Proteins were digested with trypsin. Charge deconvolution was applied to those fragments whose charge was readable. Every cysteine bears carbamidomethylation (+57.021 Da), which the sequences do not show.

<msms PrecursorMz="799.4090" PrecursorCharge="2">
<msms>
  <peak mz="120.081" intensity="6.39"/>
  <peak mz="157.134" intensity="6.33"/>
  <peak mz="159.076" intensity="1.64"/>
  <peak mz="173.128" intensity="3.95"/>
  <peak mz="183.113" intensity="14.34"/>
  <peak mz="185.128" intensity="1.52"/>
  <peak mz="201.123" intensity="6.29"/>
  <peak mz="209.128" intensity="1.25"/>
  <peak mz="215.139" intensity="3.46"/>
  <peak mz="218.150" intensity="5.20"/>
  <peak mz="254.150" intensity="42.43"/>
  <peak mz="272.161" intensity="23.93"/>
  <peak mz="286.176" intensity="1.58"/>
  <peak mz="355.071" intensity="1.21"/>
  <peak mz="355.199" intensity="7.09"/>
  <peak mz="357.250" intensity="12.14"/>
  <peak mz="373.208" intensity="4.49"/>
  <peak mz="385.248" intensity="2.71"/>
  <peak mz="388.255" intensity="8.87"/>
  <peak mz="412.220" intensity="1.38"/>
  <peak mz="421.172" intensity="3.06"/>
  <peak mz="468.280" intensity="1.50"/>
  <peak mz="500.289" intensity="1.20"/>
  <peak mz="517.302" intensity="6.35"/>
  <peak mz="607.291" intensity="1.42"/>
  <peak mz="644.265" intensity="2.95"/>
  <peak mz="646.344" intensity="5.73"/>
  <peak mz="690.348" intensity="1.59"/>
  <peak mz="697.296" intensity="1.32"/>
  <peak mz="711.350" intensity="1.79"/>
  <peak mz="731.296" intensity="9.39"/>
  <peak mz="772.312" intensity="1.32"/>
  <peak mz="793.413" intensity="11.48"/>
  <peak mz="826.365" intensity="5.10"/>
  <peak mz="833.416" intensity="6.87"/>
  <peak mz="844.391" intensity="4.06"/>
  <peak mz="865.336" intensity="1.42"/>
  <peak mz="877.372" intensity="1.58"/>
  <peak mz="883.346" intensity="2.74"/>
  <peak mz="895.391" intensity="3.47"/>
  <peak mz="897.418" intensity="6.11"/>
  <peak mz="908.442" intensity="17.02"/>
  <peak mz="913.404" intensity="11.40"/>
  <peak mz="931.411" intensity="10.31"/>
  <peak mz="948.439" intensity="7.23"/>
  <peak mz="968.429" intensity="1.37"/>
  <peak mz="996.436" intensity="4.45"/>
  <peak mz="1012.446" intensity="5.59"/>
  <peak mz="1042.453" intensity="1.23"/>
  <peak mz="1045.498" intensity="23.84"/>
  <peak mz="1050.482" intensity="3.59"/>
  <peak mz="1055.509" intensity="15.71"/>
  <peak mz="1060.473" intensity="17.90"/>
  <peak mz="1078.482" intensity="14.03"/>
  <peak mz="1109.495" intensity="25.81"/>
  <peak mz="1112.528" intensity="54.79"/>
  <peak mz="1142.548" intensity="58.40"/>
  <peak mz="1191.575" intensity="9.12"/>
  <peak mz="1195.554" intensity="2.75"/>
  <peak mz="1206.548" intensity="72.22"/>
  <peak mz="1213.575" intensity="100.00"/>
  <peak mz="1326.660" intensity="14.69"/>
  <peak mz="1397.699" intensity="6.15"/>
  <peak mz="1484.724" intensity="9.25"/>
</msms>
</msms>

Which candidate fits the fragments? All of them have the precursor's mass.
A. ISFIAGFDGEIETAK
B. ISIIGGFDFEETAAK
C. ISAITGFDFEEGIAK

It is C, ISAITGFDFEEGIAK.

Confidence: 99%
Peak identities: immonium F (120.081) | internal AI-CO (157.134) | internal SA (159.076) | a(2)+ (173.128) | b(2)-H2O+ (183.113) | internal AI (185.128) | b(2)+ (201.123) | internal IT (215.139) | y(2)+ (218.150) | b(3)-H2O+ (254.150) | b(3)+ (272.161) | internal AIT (286.176) | a(4)+ (357.250) | internal SAIT (373.208) | b(4)+ (385.248) | y(4)+ (388.255) | internal TGFD (421.172) | b(5)-H2O+ (468.280) | y(5)+ (517.302) | y(11)++ (607.291) | y(6)+ (646.344) | y(13)-H2O++ (690.348) | y(7)+ (793.413) | y(8)+ (908.442) | y(9)+ (1055.509) | y(10)+ (1112.528) | y(11)-H2O+ (1195.554) | y(11)+ (1213.575) | y(12)+ (1326.660) | y(13)+ (1397.699) | y(14)+ (1484.724)